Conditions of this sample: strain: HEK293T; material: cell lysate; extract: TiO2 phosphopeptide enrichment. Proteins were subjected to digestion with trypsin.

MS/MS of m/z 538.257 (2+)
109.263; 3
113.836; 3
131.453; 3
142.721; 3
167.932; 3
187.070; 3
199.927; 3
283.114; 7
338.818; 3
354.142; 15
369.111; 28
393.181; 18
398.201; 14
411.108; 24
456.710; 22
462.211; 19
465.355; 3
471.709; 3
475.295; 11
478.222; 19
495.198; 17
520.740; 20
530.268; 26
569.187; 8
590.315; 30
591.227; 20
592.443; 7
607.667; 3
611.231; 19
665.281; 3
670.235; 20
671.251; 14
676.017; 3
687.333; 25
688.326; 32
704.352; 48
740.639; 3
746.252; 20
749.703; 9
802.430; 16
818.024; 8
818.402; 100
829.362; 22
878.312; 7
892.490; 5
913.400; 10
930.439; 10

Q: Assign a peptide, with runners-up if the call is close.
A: EQNNDSQLK
Probability correct: 0.99
Not ruled out: none close

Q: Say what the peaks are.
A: 475.30 -> y4, 590.32 -> y5, 704.35 -> y6, 818.40 -> y7, 687.33 -> y6-NH3, 354.14 -> b3-H2O, 670.24 -> b6-H2O

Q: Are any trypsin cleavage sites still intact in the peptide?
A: None.

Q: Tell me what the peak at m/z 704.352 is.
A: The peak at m/z 704.352 is the ion y6, which here means the last 6 residues (NDSQLK), charge 1+.

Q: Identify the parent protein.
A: Structural maintenance of chromosomes protein 2 (SMC2, O95347), residues 901 to 909.